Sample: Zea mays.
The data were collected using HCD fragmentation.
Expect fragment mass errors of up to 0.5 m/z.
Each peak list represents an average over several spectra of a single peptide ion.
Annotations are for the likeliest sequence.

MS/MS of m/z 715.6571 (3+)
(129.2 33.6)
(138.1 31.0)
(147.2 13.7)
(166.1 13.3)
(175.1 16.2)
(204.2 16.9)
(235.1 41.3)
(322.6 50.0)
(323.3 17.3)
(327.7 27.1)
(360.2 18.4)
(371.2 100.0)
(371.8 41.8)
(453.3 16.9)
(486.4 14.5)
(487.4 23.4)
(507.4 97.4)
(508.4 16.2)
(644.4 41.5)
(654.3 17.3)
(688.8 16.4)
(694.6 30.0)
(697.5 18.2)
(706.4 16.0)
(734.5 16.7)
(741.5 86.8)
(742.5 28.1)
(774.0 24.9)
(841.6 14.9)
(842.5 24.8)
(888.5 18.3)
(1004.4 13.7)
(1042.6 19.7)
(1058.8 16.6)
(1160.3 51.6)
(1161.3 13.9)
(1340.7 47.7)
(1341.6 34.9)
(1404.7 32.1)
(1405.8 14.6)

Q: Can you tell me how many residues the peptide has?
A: 18 residues.

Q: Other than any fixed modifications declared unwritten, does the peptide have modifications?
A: Yes, the peptide bears oxidation on M1.

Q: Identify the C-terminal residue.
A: R, that is, arginine.

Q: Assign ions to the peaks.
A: 175.1 is y1; 322.6 is y5++; 360.2 is y3; 371.2 is y6++; 453.3 is b7++; 486.4 is y8++; 507.4 is y4; 508.4 is y4 isotope; 644.4 is y5; 734.5 is y13++; 741.5 is y6; 742.5 is y6 isotope; 1004.4 is b8; 1042.6 is y9; 1404.7 is b12; 1405.8 is b12 isotope

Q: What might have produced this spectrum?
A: M[+15.9949]NWDDRAVVADDPHFQGR
How sure: 0.90
Other candidates: MNW[+15.9949]DDRAVVADDPHFQGR, probability 0.10